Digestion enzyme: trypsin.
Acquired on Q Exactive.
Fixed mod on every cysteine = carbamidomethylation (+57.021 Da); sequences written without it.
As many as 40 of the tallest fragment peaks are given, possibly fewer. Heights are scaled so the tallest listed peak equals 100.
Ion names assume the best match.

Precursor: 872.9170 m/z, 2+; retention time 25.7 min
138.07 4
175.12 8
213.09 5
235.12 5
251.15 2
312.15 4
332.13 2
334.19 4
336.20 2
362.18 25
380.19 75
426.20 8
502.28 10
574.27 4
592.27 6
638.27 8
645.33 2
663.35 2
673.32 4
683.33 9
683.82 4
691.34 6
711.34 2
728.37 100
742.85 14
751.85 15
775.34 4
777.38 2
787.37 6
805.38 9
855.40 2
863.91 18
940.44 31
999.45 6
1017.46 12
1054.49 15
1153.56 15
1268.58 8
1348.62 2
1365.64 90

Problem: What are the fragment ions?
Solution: 175.12 -> y1, 213.09 -> internal PD, 235.12 -> internal HP, 251.15 -> internal LH, 312.15 -> internal PDV, 362.18 -> b3-H2O, 380.19 -> b3, 426.20 -> internal PDVN, 502.28 -> y4, 574.27 -> b5-H2O, 592.27 -> b5, 638.27 -> internal PDVNPD, 663.35 -> a6, 673.32 -> b6-H2O, 683.33 -> y12++, 691.34 -> b6, 711.34 -> y6-NH3, 728.37 -> y6, 742.85 -> y13-H2O++, 751.85 -> y13++, 787.37 -> b7-H2O, 805.38 -> b7, 863.91 -> precursor-H2O++, 940.44 -> y8, 999.45 -> b9-H2O, 1017.46 -> b9, 1054.49 -> y9, 1153.56 -> y10, 1268.58 -> y11, 1348.62 -> y12-NH3, 1365.64 -> y12

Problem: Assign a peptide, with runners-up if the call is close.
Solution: ELHPDVNPDPEAQQR
Probability: 99%

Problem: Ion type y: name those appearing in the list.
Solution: y1, y4, y6, y8, y9, y10, y11, y12 and y13.

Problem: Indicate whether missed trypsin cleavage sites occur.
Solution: No, none.

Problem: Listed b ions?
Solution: b3, b5, b6, b7 and b9.

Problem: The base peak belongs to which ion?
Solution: It is y6 at m/z 728.37: the last 6 residues (PEAQQR), charge 1+.